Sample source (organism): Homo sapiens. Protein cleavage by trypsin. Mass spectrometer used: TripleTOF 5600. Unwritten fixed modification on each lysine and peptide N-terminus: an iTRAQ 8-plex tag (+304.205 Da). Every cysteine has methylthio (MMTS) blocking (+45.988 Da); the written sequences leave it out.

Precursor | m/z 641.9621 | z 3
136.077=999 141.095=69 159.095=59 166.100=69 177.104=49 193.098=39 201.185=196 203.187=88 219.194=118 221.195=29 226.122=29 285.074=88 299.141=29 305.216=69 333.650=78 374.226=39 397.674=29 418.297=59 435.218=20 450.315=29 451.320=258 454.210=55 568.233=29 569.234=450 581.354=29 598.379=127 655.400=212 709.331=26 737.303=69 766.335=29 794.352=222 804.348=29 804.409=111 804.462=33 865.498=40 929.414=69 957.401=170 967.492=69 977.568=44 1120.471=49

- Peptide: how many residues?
  Residue count: 11.

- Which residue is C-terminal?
  Residue: lysine (K).

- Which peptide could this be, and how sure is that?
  {"CDPAGYYCGFK": 0.99}

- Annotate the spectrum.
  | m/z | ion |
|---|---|
| 451.320 | y1 |
| 598.379 | y2 |
| 655.400 | y3 |
| 804.409 | y4 |
| 454.210 | b1 |
| 569.234 | b2 |
| 794.352 | b5 |
| 957.401 | b6 |
| 1120.471 | b7 |
| 581.354 | y2-NH3 |
| 929.414 | a6 |
| 136.077 | imm Y |

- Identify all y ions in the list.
  y1, y2, y3 and y4.

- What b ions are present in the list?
  b1, b2, b5, b6 and b7.